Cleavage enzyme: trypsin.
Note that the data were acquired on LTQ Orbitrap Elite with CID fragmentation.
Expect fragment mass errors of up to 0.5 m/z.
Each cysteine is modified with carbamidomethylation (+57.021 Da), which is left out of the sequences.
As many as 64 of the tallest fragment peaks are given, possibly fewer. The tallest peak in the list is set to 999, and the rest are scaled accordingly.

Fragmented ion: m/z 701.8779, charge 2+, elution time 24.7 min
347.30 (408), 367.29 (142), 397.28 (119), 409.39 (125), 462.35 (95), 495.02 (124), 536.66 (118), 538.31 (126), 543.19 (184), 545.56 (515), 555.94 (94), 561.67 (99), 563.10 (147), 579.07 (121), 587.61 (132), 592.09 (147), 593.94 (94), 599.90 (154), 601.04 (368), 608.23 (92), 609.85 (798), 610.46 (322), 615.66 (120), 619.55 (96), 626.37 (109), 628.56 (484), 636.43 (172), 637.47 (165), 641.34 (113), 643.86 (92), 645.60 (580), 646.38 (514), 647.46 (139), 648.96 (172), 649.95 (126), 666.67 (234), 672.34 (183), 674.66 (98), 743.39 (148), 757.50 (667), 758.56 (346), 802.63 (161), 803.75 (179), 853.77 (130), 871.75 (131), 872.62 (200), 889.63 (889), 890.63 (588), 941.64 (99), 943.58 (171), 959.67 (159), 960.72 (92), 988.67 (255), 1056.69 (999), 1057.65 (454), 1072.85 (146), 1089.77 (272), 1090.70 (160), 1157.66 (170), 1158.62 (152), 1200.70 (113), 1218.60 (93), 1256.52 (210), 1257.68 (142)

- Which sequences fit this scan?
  {"LAETVSRPSDTVK": 0.99}

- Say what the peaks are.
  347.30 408 y3
367.29 142 ?
397.28 119 b4-18
409.39 125 ?
462.35 95 y4
495.02 124 y9^2
536.66 118 ?
538.31 126 ?
543.19 184 ?
545.56 515 y10^2
555.94 94 ?
561.67 99 ?
563.10 147 ?
579.07 121 ?
587.61 132 ?
592.09 147 ?
593.94 94 ?
599.90 154 ?
601.04 368 ?
608.23 92 ?
609.85 798 y11^2
610.46 322 ?
615.66 120 ?
619.55 96 ?
626.37 109 ?
628.56 484 ?
636.43 172 ?
637.47 165 ?
641.34 113 ?
643.86 92 ?
645.60 580 y12^2
646.38 514 y6
647.46 139 y6+i
648.96 172 ?
649.95 126 ?
666.67 234 ?
672.34 183 ?
674.66 98 ?
743.39 148 ?
757.50 667 b7
758.56 346 b7+i
802.63 161 y7
803.75 179 ?
853.77 130 ?
871.75 131 ?
872.62 200 ?
889.63 889 y8
890.63 588 y8+i
941.64 99 b9
943.58 171 ?
959.67 159 ?
960.72 92 ?
988.67 255 y9
1056.69 999 b10
1057.65 454 b10+i
1072.85 146 ?
1089.77 272 y10
1090.70 160 y10+i
1157.66 170 b11
1158.62 152 b11+i
1200.70 113 y11-18
1218.60 93 y11
1256.52 210 b12
1257.68 142 b12+i

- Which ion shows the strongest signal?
  m/z 1056.69 = b10; the first 10 residues (LAETVSRPSD), charge 1+.